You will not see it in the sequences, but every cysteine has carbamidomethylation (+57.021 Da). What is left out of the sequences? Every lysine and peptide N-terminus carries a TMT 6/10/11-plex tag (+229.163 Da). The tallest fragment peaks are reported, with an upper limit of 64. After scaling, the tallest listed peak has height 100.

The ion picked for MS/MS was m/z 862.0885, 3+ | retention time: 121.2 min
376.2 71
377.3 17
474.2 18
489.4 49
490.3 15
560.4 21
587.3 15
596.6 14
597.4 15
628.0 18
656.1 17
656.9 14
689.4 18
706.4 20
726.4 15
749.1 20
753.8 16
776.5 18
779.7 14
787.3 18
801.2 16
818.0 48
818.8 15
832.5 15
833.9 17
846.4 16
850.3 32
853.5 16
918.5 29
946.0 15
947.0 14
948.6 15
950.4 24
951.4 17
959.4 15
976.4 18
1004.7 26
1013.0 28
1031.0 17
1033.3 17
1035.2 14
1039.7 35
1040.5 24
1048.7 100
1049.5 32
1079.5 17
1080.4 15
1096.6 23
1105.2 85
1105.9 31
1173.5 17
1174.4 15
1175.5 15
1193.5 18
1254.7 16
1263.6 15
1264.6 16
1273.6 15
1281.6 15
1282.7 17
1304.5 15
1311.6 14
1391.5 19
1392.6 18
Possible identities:
#1 VEESLMNCAQNETCEALK (confidence 99%)
Mods: only the fixed ones
Bond coverage: 11 of 17
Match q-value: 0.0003
Protein: Nesprin-1 (SYNE1, Q8NF91)
Protein's organism: Homo sapiens
Neutral mass: 2583.244 Da
Stretches of unproven order: V1-E3, S4-L5, N7-A9, T13-C14
Explained peaks: 376.2 -> y1; 377.3 -> y1 isotope; 489.4 -> y2; 490.3 -> y2 isotope; 560.4 -> y3; 587.3 -> b3; 597.4 -> y8 2+; 689.4 -> y4; 753.8 -> b11 2+; 787.3 -> b5; 818.0 -> b12 2+; 833.9 -> y12 2+; 918.5 -> b6; 948.6 -> b14 2+; 950.4 -> y6; 951.4 -> y6 isotope; 1013.0 -> b15 2+; 1039.7 -> b16-H2O 2+; 1048.7 -> b16 2+; 1079.5 -> y7; 1080.4 -> y7 isotope; 1105.2 -> b17 2+; 1175.5 -> b8-NH3 or y8-H2O; 1193.5 -> y8; 1263.6 -> b9; 1304.5 -> y9-NH3; 1391.5 -> b10

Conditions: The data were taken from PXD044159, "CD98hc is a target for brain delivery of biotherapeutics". Taxonomy: Homo sapiens. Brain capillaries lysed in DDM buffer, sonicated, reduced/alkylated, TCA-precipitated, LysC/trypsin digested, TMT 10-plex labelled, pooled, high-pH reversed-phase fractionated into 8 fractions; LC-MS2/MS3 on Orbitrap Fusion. Digested with trypsin. Data were collected with CID fragmentation on Orbitrap Fusion. Low-resolution MS/MS; allow 0.5 m/z on fragment masses.